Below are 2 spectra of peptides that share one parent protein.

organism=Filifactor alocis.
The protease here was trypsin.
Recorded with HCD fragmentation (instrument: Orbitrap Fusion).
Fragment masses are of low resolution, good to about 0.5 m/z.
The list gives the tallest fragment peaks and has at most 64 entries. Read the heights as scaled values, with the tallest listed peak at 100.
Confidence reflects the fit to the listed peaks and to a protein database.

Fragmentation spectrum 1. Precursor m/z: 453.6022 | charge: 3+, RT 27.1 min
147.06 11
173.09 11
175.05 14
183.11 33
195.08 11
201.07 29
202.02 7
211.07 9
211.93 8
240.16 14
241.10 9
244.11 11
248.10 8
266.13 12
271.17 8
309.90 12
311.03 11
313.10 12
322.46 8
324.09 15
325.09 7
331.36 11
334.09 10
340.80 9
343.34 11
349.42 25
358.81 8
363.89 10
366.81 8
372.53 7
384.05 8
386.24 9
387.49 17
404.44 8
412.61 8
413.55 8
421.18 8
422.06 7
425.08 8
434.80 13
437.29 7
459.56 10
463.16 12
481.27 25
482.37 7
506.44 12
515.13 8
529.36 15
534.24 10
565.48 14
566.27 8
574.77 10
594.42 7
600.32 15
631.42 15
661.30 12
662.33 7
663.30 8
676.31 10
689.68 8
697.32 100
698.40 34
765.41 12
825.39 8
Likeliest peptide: PIEGHKPAAAVLR (99%)
Fragment matches: y(1) = 175.05 | y(5) = 529.36 | y(6) = 600.32 | y(7) = 697.32 | y(7)++ = 349.42 | y(8) = 825.39 | y(8)++ = 413.55 | y(11)++ = 574.77 | y(12)++ = 631.42 | b(2) = 211.07 | b(5) = 534.24 | y(2)-NH3 = 271.17 | a(2) = 183.11 | y(7) 13C = 698.40

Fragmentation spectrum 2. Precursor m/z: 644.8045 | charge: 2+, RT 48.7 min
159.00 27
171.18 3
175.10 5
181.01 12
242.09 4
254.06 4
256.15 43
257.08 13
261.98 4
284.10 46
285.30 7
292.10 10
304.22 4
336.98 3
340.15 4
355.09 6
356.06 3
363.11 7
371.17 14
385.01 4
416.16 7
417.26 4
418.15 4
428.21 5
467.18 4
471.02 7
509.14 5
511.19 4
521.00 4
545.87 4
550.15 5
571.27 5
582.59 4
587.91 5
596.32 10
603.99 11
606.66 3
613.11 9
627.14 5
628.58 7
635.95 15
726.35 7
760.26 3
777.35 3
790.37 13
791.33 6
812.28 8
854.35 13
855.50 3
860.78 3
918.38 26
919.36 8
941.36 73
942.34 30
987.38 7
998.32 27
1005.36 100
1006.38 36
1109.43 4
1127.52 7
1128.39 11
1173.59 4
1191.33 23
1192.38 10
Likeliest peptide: PWSGAM(+15.99)PEIER (99%)
Fragment matches: y(1) = 175.10 | y(2) = 304.22 | y(6) = 790.37 | y(8) = 918.38 | y(9) = 1005.36 | y(10) = 1191.33 | y(10)++ = 596.32 | b(2) = 284.10 | b(3) = 371.17 | b(4) = 428.21 | y(9)-H2O = 987.38 | y(10)-H2O = 1173.59 | b(8)-H2O = 854.35 | a(2) = 256.15 | precursor-H2O++ = 635.95 | immonium W = 159.00 | y(6) 13C = 791.33 | b(8)-H2O 13C = 855.50 | y(8) 13C = 919.36 | y(9) 13C = 1006.38 | y(10) 13C = 1192.38

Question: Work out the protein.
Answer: R-phenyllactate dehydratase, medium subunit (fldB, D6GTN5).

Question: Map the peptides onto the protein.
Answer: PIEGHKPAAAVLR (16-28), PWSGAMPEIER (361-371).

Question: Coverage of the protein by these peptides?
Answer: 24 of 442 residues; coverage 5%.